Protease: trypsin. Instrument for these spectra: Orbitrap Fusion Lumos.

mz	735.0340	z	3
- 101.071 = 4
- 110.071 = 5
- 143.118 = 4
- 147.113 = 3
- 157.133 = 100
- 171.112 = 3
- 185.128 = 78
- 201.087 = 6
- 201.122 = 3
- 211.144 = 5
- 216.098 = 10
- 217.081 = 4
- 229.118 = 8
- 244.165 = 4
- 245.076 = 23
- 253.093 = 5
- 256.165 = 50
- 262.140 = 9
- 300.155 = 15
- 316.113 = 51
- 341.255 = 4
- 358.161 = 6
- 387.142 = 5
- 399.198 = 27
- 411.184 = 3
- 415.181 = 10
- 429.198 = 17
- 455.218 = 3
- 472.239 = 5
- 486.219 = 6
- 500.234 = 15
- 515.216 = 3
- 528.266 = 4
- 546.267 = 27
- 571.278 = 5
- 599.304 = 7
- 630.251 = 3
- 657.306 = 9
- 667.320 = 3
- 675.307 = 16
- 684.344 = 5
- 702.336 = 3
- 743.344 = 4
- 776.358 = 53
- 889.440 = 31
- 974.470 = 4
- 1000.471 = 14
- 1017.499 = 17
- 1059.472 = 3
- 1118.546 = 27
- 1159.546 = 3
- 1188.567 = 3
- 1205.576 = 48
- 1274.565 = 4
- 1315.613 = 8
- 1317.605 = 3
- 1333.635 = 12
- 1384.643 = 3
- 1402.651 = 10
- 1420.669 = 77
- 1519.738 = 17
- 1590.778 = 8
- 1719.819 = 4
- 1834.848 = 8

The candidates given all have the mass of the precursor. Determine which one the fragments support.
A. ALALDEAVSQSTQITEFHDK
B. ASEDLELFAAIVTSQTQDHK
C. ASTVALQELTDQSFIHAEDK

ALALDEAVSQSTQITEFHDK, candidate A. Totals of matched b and y ions: 20 for A, 2 for B and 3 for C.

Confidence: confident
Fragment annotation: [(101.071, "imm(Q)"), (110.071, "imm(H)"), (143.118, "internal AV-CO"), (147.113, "y1"), (157.133, "a2"), (171.112, "internal AV"), (185.128, "b2"), (201.087, "internal EA"), (201.122, "internal LD-CO"), (216.098, "internal SQ"), (217.081, "internal DE-CO"), (229.118, "internal LD"), (245.076, "internal DE"), (253.093, "internal HD"), (256.165, "b3"), (262.140, "y2"), (300.155, "internal ALD"), (316.113, "internal DEA"), (358.161, "internal LDE"), (399.198, "y3"), (415.181, "internal DEAV"), (429.198, "internal ALDE"), (472.239, "internal QITE"), (546.267, "y4"), (667.320, "y11++"), (675.307, "y5"), (776.358, "y6"), (889.440, "y7"), (974.470, "y17++"), (1000.471, "y8-NH3"), (1017.499, "y8"), (1118.546, "y9"), (1205.576, "y10"), (1333.635, "y11"), (1402.651, "y12-H2O"), (1420.669, "y12"), (1519.738, "y13"), (1590.778, "y14"), (1719.819, "y15"), (1834.848, "y16")]